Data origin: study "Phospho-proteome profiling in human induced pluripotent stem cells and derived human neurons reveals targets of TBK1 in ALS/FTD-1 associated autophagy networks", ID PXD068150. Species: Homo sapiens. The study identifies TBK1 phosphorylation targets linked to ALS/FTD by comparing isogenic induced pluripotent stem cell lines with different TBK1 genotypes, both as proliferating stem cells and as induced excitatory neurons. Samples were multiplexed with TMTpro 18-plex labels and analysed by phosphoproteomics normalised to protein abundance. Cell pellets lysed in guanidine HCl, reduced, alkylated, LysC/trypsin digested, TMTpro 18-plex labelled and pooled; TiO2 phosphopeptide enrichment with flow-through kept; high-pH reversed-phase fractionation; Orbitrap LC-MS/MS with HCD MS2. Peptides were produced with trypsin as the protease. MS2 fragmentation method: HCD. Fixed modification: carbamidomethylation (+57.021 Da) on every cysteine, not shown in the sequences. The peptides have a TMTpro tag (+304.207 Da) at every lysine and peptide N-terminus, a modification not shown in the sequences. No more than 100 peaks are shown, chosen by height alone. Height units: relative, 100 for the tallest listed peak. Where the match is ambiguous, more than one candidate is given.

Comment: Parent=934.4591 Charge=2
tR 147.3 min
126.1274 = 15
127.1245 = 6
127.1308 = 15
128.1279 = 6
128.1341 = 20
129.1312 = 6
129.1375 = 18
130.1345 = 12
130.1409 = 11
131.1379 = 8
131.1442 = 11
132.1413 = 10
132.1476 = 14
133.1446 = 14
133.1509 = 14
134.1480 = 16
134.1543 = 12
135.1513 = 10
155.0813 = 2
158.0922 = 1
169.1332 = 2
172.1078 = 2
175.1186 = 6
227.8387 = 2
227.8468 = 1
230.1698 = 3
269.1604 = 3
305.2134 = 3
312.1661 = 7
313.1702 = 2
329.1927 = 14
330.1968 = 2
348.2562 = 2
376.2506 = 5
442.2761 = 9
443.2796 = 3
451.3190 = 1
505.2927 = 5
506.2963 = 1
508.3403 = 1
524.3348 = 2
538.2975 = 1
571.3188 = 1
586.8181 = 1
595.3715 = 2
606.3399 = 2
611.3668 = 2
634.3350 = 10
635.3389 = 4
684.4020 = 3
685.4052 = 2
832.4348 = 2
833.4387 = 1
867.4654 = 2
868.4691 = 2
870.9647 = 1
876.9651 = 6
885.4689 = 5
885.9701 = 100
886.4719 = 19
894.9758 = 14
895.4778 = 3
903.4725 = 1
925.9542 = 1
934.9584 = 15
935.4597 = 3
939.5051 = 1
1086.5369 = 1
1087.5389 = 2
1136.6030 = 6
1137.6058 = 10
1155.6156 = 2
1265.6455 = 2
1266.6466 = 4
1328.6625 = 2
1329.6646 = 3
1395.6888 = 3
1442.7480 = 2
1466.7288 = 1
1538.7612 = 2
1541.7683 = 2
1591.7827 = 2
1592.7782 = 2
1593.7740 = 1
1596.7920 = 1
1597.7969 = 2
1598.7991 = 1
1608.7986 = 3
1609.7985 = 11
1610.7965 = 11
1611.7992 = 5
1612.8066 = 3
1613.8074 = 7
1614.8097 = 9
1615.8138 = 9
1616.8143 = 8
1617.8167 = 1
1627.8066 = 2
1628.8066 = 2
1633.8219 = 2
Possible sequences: {"AEEPTAGGS[+79.9663]LELPGR": "almost certain"}
Mods: phosphorylation on S9
Chemical formula: C70[13C]7H128N19[15N]2O30P
Theoretical neutral mass: 1866.9049 Da
Share of listed intensity explained: 51%
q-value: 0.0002
Taxon: Homo sapiens
Measured neutral mass: 1866.904 Da
Order taken from the database: P4-T5, G7-S9, P13-G14
Marked peaks:
- 128.1341: tag reporter
- 129.1375: tag reporter
- 134.1480: tag reporter
- 126.1274: tag reporter
- 127.1308: tag reporter
- 133.1446: tag reporter
- 132.1476: tag reporter
- 133.1509: tag reporter
- 329.1927: y3
- 130.1345: tag reporter
- 134.1543: tag reporter
- 130.1409: tag reporter
- 131.1442: tag reporter
- 135.1513: tag reporter
- 634.3350: b3
- 132.1413: tag reporter
- 442.2761: y4
- 131.1379: tag reporter
- 312.1661: y3-NH3
- 175.1186: y1
- 127.1245: tag reporter
- 129.1312: tag reporter
- 1136.6030: y12-H3PO4
- 128.1279: tag reporter
- 505.2927: b2
- 885.4689: precursor-H3PO4^2
- 376.2506: b1
- 635.3389: b3+i
- 684.4020: y6
- 305.2134: tag ion
- 443.2796: y4+i
- 330.1968: y3+i
- 685.4052: y6+i
- 606.3399: a3
- 1265.6455: y13-H3PO4
- 1328.6625: b11-H3PO4
- 348.2562: a1
- 313.1702: y3-NH3+i
- 867.4654: y9-H3PO4
- 832.4348: b5
- 1087.5389: b9-H3PO4+i
- 1086.5369: b9-H3PO4
- 571.3188: y5
- 158.0922: y1-NH3
- 903.4725: b6
- 506.2963: b2+i
- 833.4387: b5+i